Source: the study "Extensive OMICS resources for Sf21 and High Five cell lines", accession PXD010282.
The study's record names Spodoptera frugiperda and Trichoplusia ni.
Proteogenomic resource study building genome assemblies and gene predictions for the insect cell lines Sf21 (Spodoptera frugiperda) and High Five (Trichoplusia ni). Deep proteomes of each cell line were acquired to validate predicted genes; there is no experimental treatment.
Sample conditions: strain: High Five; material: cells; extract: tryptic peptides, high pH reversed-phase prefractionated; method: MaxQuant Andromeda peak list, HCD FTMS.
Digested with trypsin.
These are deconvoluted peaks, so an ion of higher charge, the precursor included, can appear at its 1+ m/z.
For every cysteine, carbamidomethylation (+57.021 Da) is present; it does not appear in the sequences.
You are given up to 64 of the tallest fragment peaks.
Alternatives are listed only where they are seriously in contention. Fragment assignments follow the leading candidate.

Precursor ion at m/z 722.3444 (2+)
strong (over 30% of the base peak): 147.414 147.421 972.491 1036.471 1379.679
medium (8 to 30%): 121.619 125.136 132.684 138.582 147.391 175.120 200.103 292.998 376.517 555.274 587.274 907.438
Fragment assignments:
  175.120 y1
  907.438 y7
  1036.471 y8
  587.274 y9^2
  200.103 b2
  972.491 y8-CH4SO
  555.274 y9-CH4SO^2
ID: AQAHESM[Oxidation]LQAWR, probable
Error: +1.2 ppm; Bond coverage: 5 of 11; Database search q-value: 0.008; Organism: Trichoplusia ni; Measured neutral mass: 1442.674 Da; Order not shown by the fragments: A1-Q2, S6-W11